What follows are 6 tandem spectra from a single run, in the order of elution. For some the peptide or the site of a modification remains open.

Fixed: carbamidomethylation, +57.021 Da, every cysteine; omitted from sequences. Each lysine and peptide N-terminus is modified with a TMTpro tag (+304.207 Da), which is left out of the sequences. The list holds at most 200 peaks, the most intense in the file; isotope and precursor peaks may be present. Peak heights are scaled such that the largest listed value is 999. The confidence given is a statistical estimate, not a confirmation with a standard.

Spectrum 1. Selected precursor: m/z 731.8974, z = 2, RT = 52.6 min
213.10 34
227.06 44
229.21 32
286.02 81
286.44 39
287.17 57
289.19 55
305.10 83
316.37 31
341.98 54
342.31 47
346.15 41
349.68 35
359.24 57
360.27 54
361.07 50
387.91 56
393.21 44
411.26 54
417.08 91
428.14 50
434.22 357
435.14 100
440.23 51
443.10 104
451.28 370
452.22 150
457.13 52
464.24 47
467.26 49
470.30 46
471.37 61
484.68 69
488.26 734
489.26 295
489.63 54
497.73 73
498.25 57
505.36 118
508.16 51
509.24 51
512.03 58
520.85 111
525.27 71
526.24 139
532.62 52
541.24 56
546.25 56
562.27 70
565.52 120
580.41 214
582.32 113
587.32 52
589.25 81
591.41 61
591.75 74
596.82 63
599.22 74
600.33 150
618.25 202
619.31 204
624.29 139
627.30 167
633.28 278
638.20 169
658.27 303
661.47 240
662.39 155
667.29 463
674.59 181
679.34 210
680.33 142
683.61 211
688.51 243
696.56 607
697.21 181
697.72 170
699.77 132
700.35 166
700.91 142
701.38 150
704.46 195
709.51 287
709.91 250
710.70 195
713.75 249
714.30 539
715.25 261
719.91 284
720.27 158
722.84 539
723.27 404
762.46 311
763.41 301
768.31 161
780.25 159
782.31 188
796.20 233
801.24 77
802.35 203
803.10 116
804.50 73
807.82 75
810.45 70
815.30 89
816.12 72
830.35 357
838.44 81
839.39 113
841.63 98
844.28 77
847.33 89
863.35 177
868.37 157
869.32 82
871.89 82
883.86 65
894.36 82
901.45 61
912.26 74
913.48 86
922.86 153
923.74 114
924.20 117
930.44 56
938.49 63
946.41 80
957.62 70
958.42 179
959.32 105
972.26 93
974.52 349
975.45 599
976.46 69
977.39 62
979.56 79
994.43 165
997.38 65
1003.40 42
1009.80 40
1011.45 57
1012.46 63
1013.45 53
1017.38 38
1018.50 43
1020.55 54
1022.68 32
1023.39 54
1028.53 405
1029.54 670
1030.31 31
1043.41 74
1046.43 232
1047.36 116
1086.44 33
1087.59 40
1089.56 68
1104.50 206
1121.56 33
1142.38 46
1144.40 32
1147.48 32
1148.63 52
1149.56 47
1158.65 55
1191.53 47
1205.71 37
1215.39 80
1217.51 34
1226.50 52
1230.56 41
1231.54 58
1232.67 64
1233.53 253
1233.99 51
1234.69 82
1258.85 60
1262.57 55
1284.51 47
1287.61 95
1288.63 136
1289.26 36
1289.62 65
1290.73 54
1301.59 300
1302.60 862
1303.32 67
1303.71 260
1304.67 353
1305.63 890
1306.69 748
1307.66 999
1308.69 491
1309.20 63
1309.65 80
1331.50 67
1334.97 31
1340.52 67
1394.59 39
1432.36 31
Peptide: EAGVTPDELAR at M+1
Match probability: 0.45
Peak identities: 488.26 is y4, 722.84 is parent-H2O++, 1028.53 is y10, 434.22 is b1, 974.52 is b7, 762.46 is b5, 489.26 is y4 isotope, 661.47 is b4, 700.35 is y6, 505.36 is b2, 435.14 is b1 isotope, 1287.61 is b10, 562.27 is b3, 359.24 is y3

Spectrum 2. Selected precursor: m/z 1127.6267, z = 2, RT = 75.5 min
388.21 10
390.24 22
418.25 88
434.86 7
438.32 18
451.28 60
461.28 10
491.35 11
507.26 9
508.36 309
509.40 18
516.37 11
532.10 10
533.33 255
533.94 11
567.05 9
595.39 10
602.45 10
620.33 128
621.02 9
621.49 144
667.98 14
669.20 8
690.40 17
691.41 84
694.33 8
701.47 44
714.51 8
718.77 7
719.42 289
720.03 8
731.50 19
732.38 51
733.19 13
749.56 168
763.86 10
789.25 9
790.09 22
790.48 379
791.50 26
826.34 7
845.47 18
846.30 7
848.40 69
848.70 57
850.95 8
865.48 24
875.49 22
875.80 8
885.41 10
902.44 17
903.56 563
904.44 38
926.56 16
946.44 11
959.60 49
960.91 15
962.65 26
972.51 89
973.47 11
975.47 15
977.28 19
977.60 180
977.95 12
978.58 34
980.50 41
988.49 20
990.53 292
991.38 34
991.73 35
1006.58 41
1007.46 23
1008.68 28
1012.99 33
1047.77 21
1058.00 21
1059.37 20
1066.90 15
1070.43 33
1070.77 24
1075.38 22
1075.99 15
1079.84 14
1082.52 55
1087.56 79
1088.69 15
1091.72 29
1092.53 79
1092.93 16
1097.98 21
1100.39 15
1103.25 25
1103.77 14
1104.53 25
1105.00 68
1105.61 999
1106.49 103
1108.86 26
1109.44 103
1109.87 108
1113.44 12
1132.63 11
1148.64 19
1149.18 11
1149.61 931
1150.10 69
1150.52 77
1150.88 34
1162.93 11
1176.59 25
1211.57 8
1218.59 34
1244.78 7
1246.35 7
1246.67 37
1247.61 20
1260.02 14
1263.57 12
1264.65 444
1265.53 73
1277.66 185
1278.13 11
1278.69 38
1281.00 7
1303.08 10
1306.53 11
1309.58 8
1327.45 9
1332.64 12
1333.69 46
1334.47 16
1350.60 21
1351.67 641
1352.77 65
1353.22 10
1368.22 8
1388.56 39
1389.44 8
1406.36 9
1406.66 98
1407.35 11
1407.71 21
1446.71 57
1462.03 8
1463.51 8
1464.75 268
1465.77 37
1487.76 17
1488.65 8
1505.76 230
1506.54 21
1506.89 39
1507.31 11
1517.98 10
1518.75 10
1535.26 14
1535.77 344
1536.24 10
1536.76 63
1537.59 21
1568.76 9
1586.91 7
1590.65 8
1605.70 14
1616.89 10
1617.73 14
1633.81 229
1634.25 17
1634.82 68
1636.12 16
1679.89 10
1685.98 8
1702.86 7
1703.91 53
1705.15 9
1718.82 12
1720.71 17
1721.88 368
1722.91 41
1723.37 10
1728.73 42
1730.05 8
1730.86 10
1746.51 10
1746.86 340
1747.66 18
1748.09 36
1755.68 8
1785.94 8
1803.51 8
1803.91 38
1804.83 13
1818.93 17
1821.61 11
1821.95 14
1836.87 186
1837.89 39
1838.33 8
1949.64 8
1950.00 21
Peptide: IDSVALSN(deam)GDEVQIGK
Match probability: 0.99
Protein: FHA domain-containing protein (KY5_1113c, A0A291Q319)
Species: Streptomyces formicae
Order not fixed by the main ion series: none
Peak identities: 1105.61 is b8, 1149.61 is y8, 1351.67 is y10, 903.56 is b6, 1264.65 is y9, 790.48 is b5, 1721.88 is y14, 1535.77 is y12, 1746.86 is b14, 508.36 is y2, 990.53 is b7, 719.42 is b4, 1464.75 is y11, 533.33 is b2, 1505.76 is b12, 1633.81 is b13, 1836.87 is y15, 1277.66 is b10, 977.60 is y6, 749.56 is y4, 621.49 is y3, 620.33 is b3, 1106.49 is b8 isotope, 1406.66 is b11, 972.51 is b7-H2O, 418.25 is b1, 691.41 is a4, 1087.56 is b8-H2O, 1092.53 is y7, 1265.53 is y9 isotope, 848.40 is y5, 1352.77 is y10 isotope, 451.28 is y1, 1446.71 is y11-H2O, 1703.91 is y14-H2O, 959.60 is y6-H2O, 1333.69 is y10-H2O, 701.47 is b4-H2O, 1722.91 is y14 isotope, 1837.89 is y15 isotope, 904.44 is b6 isotope, 1803.91 is b15, 1465.77 is y11 isotope, 1246.67 is y9-H2O, 991.38 is b7 isotope, 791.50 is b5 isotope, 962.65 is a7, 875.49 is a6, 390.24 is a1, 1747.66 is b14 isotope, 509.40 is y2 isotope, 1088.69 is b8-H2O isotope, 1804.83 is b15 isotope, 973.47 is b7-H2O isotope

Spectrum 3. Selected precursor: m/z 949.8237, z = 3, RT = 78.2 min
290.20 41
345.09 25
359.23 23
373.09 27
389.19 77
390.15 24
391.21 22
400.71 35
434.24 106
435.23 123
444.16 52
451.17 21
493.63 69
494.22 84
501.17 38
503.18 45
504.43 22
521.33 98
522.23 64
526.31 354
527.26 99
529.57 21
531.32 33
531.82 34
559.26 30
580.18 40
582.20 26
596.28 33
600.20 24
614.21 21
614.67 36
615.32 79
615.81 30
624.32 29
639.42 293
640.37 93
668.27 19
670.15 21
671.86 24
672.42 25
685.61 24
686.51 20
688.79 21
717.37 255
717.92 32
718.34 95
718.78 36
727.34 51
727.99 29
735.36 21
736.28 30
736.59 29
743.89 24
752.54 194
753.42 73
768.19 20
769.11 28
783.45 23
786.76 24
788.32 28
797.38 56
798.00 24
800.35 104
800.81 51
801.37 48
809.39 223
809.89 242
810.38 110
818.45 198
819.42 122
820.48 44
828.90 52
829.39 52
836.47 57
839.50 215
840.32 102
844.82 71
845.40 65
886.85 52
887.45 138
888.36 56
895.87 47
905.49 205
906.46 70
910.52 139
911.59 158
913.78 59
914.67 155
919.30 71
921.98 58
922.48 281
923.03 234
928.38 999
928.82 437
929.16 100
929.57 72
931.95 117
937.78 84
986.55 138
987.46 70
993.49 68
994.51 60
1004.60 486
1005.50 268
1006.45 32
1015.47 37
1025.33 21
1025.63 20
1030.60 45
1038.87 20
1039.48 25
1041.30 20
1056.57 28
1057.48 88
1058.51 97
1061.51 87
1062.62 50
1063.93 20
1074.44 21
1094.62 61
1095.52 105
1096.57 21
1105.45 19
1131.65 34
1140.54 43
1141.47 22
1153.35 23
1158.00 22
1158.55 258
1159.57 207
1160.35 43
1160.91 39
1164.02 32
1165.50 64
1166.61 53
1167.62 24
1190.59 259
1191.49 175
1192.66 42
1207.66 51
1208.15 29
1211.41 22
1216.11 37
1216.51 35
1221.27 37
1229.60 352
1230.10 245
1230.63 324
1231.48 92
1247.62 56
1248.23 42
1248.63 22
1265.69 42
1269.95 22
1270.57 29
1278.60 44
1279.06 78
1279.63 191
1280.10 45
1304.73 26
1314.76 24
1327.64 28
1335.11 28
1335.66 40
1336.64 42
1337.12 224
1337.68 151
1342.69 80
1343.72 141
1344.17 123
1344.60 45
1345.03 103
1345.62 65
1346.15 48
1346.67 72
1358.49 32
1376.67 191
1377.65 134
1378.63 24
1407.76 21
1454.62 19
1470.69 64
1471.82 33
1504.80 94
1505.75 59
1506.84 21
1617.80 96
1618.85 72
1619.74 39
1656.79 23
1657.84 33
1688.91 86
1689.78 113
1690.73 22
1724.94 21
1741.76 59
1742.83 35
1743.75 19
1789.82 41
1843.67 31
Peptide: ESPVTSVGEGEQ(deam)LATM(ox)ASLLHVDR
Match probability: 0.55
Close rivals: ESPVTSVGEGEQLATM(ox)ASLLHVDR at M+1 (0.30)
Deamidation and a 13C precursor both add about 1 Da.
Protein: Desferrioxamine E biosynthesis protein DesD, Siderophore synthetase superfamily, group C, Siderophore synthetase component, ligase (KY5_2924, A0A291Q8I5)
Species: Streptomyces formicae
Peak identities (top candidate): 1004.60 is b7, 526.31 is y4, 1229.60 is y11, 639.42 is y5, 922.48 is y17++, 1005.50 is b7 isotope, 1190.59 is b9, 1158.55 is y10, 717.37 is b4, 1230.10 is b21++, 809.89 is b13++, 1337.12 is b23++, 839.50 is y7, 1159.57 is y10 isotope, 905.49 is b6, 818.45 is b5, 752.54 is y6, 1376.67 is b11, 1279.63 is b22++, 1191.49 is b9 isotope, 910.52 is y8, 986.55 is b7-H2O, 1377.65 is b11 isotope, 819.42 is b5 isotope, 1689.78 is b14, 434.24 is b1, 840.32 is y7 isotope, 527.26 is y4 isotope, 521.33 is b2, 640.37 is y5 isotope, 1057.48 is y9, 1061.51 is b8, 1342.69 is y12, 389.19 is y3, 987.46 is b7-H2O isotope, 906.46 is b6 isotope, 1247.62 is b10, 829.39 is y15++, 1062.62 is b8 isotope, 1140.54 is y10-H2O, 290.20 is y2, 1015.47 is y19++, 1657.84 is y15, 390.15 is y3 isotope, 1141.47 is y10-H2O isotope, 1690.73 is b14 isotope

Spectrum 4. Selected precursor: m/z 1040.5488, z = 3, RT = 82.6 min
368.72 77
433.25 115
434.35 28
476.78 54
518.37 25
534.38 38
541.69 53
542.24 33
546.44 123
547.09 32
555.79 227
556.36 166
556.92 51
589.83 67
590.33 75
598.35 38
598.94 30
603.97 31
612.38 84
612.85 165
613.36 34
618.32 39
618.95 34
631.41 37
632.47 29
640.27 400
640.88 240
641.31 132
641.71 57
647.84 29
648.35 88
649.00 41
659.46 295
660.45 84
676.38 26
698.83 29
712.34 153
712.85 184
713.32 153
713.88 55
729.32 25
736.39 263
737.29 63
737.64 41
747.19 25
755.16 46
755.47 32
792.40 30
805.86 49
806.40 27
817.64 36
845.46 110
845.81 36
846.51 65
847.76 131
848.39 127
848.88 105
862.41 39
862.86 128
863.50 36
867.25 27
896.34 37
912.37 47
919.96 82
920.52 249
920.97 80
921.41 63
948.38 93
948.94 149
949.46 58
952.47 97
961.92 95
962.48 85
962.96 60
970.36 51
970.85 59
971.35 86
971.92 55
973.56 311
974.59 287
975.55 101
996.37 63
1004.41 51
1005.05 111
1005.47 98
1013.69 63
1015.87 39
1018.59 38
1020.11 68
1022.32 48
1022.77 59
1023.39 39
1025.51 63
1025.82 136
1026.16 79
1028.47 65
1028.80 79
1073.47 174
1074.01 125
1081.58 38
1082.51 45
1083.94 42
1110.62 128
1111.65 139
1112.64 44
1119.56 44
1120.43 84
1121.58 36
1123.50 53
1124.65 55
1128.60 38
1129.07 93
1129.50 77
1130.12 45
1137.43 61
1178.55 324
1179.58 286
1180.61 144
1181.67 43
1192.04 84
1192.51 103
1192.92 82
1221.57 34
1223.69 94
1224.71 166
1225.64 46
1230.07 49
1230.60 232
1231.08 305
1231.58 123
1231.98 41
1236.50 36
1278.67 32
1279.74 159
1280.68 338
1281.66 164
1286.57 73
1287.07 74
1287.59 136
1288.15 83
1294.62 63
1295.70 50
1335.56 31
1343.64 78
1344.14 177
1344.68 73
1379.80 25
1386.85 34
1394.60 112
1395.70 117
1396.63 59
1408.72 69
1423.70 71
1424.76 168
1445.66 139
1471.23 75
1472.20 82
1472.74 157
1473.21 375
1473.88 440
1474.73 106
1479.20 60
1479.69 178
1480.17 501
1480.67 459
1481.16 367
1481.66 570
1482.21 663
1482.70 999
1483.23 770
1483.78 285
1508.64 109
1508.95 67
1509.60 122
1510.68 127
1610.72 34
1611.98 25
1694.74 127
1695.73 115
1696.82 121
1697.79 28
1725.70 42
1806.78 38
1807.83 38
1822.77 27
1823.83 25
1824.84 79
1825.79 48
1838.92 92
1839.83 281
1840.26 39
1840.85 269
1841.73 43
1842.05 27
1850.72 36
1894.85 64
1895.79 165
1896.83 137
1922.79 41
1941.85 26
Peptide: QLLWQHIAEWN(deam)DTPETDKER at M+1
Match probability: 0.90
Protein: DUF676 domain-containing protein (KY5_3666, A0A291QB45)
Species: Streptomyces formicae
Order not fixed by the main ion series: T16-D17, K18-E19
Peak identities: 640.27 is y8++, 1473.21 is b19++, 1178.55 is y7, 973.56 is b5, 1231.08 is y17++, 659.46 is b3, 1179.58 is y7 isotope, 1839.83 is b12, 736.39 is y3, 920.52 is b12++, 555.79 is b6++, 1344.14 is y19++, 1073.47 is y15++, 1895.79 is y13, 1279.74 is y8, 712.34 is b9++, 948.94 is y13++, 1896.83 is y13 isotope, 1287.59 is y18++, 862.86 is b11++, 1110.62 is b6, 848.39 is y11++, 1510.68 is y10 isotope, 546.44 is b2, 1509.60 is y10, 1395.70 is a9, 433.25 is b1, 1394.60 is y9, 1005.05 is y14++, 845.46 is b4, 1192.51 is b17++, 952.47 is y5, 961.92 is b13-H2O++, 1223.69 is b7, 660.45 is b3 isotope, 612.38 is b7++, 1824.84 is y12, 1423.70 is b9, 1294.62 is b8, 737.29 is y3 isotope, 1295.70 is b8 isotope, 1825.79 is y12 isotope, 1083.94 is b15++, 1081.58 is y6, 631.41 is a3, 434.35 is b1 isotope, 518.37 is a2

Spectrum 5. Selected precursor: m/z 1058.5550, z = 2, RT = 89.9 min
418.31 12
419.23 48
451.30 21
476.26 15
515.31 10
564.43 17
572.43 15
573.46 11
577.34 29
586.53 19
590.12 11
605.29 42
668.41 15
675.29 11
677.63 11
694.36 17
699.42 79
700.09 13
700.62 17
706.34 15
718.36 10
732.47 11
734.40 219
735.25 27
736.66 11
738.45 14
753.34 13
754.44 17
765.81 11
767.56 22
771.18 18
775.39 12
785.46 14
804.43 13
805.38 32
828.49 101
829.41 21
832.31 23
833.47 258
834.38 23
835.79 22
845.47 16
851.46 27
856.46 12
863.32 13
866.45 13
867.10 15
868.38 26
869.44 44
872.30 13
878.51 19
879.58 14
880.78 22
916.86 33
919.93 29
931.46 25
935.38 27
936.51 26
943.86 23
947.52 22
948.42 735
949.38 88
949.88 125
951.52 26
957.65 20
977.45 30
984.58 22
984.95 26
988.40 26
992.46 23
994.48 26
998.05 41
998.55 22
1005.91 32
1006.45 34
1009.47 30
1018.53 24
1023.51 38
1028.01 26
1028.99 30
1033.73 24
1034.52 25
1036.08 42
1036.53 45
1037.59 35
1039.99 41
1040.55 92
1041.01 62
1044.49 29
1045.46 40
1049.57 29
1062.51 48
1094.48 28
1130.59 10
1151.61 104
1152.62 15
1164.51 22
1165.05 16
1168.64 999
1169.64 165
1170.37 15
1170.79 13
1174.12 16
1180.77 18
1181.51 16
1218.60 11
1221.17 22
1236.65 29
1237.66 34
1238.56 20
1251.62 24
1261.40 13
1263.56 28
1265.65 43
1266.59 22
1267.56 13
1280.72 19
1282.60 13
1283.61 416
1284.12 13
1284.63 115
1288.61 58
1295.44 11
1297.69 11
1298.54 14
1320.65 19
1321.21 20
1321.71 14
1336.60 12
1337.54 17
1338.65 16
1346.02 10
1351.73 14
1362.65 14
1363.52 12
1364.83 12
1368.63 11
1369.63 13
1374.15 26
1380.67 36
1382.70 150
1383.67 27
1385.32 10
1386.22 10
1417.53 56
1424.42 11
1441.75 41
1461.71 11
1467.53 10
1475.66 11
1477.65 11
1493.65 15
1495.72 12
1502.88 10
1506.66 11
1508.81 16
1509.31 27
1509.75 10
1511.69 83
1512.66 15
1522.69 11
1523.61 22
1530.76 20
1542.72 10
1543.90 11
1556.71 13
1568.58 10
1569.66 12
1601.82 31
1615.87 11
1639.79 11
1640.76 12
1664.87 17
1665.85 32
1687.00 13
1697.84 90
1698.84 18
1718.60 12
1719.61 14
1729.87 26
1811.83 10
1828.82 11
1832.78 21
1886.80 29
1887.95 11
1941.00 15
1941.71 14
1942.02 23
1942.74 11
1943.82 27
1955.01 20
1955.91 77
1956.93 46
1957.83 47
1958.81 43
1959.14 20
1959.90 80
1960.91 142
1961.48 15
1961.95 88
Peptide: NWEVN(deam)NPEELAQVLR
Match probability: 0.98
Protein: Catalase-peroxidase (katG, A0A291Q0V3)
Species: Streptomyces formicae
Order not fixed by the main ion series: V13-L14
Peak identities: 1168.64 is y10, 948.42 is b5, 1283.61 is y11, 833.47 is b4, 734.40 is b3, 1169.64 is y10 isotope, 1382.70 is y12, 1151.61 is y10-NH3, 828.49 is y7, 1697.84 is y14, 949.38 is b5 isotope, 1511.69 is y13, 699.42 is y6, 1288.61 is b8, 419.23 is b1, 1062.51 is b6, 1036.53 is y9-H2O, 1265.65 is y11-H2O, 605.29 is b2, 1045.46 is b6-NH3, 805.38 is a4, 1601.82 is b11, 1049.57 is parent-H2O++, 1044.49 is b6-H2O, 577.34 is a2, 1383.67 is y12 isotope, 735.25 is b3 isotope, 1729.87 is b12, 1034.52 is a6, 931.46 is b5-NH3, 834.38 is b4 isotope, 1942.02 is b14, 829.41 is y7 isotope, 957.65 is y8, 1530.76 is b10, 1698.84 is y14 isotope, 1152.62 is y10-NH3 isotope

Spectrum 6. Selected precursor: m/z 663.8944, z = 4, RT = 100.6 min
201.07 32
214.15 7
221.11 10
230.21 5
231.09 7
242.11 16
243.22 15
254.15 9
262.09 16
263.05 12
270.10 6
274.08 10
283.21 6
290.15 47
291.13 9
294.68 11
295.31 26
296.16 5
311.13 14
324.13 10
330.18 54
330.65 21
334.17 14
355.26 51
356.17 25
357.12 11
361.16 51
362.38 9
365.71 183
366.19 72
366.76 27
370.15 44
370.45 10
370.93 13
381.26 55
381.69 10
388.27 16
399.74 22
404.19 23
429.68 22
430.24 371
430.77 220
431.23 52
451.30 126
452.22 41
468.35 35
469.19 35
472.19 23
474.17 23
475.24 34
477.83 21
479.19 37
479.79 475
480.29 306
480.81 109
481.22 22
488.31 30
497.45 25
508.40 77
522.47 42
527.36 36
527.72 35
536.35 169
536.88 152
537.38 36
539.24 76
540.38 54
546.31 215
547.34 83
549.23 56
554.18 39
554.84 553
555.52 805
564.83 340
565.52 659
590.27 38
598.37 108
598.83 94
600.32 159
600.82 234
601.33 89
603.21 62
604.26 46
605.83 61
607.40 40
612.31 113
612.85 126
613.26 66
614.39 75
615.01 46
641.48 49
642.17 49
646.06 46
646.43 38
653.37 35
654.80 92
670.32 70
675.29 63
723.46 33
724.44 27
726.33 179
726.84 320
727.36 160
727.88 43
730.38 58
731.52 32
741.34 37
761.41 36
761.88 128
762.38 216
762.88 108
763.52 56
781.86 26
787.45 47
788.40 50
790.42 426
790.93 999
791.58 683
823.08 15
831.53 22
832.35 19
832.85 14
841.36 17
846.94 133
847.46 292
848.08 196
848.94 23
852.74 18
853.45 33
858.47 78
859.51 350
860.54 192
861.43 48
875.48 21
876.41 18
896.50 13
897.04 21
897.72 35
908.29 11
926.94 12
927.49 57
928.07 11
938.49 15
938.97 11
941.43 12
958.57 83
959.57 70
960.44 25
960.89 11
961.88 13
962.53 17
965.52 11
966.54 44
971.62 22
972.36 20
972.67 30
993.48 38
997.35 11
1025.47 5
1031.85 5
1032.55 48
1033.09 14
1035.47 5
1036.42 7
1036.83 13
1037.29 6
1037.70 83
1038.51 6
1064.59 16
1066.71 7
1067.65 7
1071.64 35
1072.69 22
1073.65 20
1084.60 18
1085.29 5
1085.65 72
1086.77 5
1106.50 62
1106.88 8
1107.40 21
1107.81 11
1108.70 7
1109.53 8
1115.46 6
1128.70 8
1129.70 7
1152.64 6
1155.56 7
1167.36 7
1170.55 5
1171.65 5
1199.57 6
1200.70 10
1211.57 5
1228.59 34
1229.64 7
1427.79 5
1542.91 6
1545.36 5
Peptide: VAAIAEVLGAIDDPGRPLHK at M+2
Match probability: 0.99
Protein: Regulatory protein, MerR (KY5_5609, A0A291QGI4)
Species: Streptomyces formicae
Order not fixed by the main ion series: I4-A5, I11-D12, P14-H19
Peak identities: 790.93 is y12++, 554.84 is y7++, 479.79 is b7++, 430.24 is b6++, 859.51 is b6, 564.83 is b9++ or y13+++, 726.84 is y10++, 847.46 is y13++, 600.82 is b10++, 762.38 is y11++, 546.31 is b3, 860.54 is b6 isotope, 365.71 is b5++, 536.35 is b8++, 451.30 is y1, 612.31 is y8++, 598.37 is y14+++, 958.57 is b7, 547.34 is b3 isotope, 730.38 is b5, 452.22 is y1 isotope, 1071.64 is b8, 475.24 is b2, 731.52 is b5 isotope, 404.19 is b1, 1072.69 is b8 isotope

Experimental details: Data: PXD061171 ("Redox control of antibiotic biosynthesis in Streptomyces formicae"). Origin (species): Streptomyces formicae. Recorded for this sample: material: whole-cell biomass; medium: SFM agar; time: 5 days growth. Protein cleavage by trypsin. For these measurements the instrument was Orbitrap Eclipse and fragmentation was done by CID. Expect fragment mass errors of up to 0.5 m/z.